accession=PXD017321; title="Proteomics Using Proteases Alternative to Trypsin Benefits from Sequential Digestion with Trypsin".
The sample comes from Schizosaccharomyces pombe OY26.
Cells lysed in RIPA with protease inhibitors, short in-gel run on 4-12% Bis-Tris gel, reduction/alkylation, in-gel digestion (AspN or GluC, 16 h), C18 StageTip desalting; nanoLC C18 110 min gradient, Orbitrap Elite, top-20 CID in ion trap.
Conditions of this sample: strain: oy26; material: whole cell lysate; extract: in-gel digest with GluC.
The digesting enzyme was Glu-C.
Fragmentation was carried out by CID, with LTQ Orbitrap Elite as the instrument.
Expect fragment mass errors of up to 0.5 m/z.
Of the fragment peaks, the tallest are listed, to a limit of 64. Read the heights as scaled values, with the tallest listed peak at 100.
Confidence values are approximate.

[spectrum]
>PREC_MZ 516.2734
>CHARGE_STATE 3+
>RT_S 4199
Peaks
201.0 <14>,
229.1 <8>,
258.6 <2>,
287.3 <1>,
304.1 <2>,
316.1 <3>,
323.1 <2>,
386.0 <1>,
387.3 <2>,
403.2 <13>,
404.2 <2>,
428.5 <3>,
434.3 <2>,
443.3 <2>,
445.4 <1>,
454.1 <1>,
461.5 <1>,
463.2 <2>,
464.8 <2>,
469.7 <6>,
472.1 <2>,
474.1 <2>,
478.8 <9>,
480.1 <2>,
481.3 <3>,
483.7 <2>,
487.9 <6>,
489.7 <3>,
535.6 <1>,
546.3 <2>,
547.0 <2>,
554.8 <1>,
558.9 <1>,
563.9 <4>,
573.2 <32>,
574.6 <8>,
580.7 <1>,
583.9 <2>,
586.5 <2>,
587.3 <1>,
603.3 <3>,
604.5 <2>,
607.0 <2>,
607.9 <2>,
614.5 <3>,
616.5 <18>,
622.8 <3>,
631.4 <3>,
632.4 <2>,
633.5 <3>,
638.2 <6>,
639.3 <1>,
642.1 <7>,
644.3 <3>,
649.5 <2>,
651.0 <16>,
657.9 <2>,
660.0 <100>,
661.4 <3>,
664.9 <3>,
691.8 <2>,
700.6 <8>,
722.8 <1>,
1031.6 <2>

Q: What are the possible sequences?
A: DLSSDKLGSAGIVRE
Reliability: 99%

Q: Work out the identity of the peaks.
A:
y3 +VRE	403.2
y6 +AGI	644.3
y12 2+	616.5
y13 2+ +S	660.0
b2 +DL	229.1
b3 +S	316.1
b10 2+	487.9
b11 +G	1031.6
b14 2+ +IVR	700.6
y13-H2O 2+	651.0
b10-H2O 2+	478.8
a2	201.0
y5 or b12 2+	573.2
y3 isotope	404.2

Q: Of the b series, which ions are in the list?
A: b2, b3, b10, b11 and b14.

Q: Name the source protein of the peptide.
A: T-complex protein 1 subunit epsilon (cct5, Q9UTM4), residues 349 to 363.

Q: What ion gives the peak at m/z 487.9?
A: The annotation at m/z 487.9 is b10 2+, which stands for the first 10 residues (DLSSDKLGSA), charge 2+.

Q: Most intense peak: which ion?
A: m/z 660.0 is identified as y13 2+, representing the last 13 residues (SSDKLGSAGIVRE), charge 2+.